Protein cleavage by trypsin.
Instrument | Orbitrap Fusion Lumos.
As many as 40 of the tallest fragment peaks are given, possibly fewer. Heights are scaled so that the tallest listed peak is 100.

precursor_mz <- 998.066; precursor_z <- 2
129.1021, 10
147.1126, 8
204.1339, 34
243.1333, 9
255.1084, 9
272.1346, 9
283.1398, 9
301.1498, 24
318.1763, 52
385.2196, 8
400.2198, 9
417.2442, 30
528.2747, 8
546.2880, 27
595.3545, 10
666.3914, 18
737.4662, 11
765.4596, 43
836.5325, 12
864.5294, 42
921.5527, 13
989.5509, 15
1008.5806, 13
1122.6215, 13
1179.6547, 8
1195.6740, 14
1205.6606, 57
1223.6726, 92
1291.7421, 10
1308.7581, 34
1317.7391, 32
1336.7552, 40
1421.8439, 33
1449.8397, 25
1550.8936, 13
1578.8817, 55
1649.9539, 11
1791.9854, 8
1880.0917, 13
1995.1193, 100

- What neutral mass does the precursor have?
  Applying (m/z − 1.00728) × 2 yields 1994.117 Da.

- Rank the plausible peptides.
  DRLPLAVVGSNTIIEVNGK
Posterior probability: 99%
Also possible: none in contention

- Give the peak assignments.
  y1 (147.11); y2 (204.13); y3 (318.18); y4 (417.24); y5 (546.29); y18 (1880.09); b2 (272.13); b3 (385.22); b5 (595.35); b6 (666.39); b7 (765.46); b8 (864.53); b9 (921.55); b10 (1008.58); b11 (1122.62); b12 (1223.67); b13 (1336.76); b14 (1449.84); b15 (1578.88); b17 (1791.99); y1-H2O (129.10); y3-NH3 (301.15); y4-NH3 (400.22); y5-H2O (528.27); b2-NH3 (255.11); b12-H2O (1205.66); a7 (737.47); a8 (836.53); a12 (1195.67); a13 (1308.76); a14 (1421.84); a15 (1550.89); precursor-NH3(2+) (989.55); precursor (1995.12); IE internal (243.13)